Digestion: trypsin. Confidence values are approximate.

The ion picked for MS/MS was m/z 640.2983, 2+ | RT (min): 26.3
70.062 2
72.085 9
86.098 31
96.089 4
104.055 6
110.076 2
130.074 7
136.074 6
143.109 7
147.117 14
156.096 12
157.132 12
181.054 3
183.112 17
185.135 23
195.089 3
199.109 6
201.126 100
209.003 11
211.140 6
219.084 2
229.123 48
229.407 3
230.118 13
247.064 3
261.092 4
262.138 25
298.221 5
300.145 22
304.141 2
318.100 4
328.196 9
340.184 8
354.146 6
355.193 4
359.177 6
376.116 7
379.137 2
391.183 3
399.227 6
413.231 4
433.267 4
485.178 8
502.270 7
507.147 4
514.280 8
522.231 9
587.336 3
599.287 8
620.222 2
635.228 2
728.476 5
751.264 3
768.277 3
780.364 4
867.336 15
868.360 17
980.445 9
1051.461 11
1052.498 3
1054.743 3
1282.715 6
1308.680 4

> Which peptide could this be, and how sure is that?
DLALVDMMEDK (0.99)

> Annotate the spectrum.
* 86.098 = immonium L/I
* 104.055 = immonium M
* 147.117 = y1
* 201.126 = a2
* 229.123 = b2
* 261.092 = int. ME
* 262.138 = y2
* 300.145 = b3
* 376.116 = int. MED
* 391.183 = y3
* 399.227 = int. ALVD
* 413.231 = b4
* 507.147 = int. DMME
* 522.231 = y4
* 635.228 = y5-H2O
* 751.264 = y6-NH3
* 768.277 = y6
* 867.336 = y7
* 980.445 = y8
* 1051.461 = y9

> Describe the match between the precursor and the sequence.
The m/z calculates to 640.2991, so the error is -1.2 ppm.